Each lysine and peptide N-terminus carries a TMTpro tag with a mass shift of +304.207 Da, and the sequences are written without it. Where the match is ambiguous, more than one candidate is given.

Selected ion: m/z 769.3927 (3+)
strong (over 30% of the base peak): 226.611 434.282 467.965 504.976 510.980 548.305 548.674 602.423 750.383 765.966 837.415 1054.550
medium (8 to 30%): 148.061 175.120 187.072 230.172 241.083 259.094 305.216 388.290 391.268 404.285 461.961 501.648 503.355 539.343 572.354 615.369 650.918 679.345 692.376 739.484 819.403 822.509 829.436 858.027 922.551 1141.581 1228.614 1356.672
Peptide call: ENMASLQSSPQHQELFR
Conf.: 99%
Formula: C92[13C]7H157N27[15N]2O32S | Precursor error: +5.1 ppm | Explained intensity: 32% | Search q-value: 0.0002 | From protein: Very long-chain specific acyl-CoA dehydrogenase, mitochondrial (Acadvl, P50544) | Taxon: Mus musculus | Order not fixed by the main ion series: E1-N2, P10-Q11, Q13-F16
Annotated peaks: 175.120 is y1 | 692.376 is y5 | 829.436 is y6 | 1054.550 is y8 | 1141.581 is y9 | 1228.614 is y10 | 1356.672 is y11 | 548.305 is b2 | 679.345 is b3 | 750.383 is b4 | 837.415 is b5 | 819.403 is b5-H2O | 305.216 is tag ion

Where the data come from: Derived from Mus musculus. The sample: run type: fraction series; material: neocortex; fraction: basic pH fraction 64. The peptides come from proteins digested with trypsin. The instrument was Orbitrap Exploris 480, and the fragmentation method was HCD.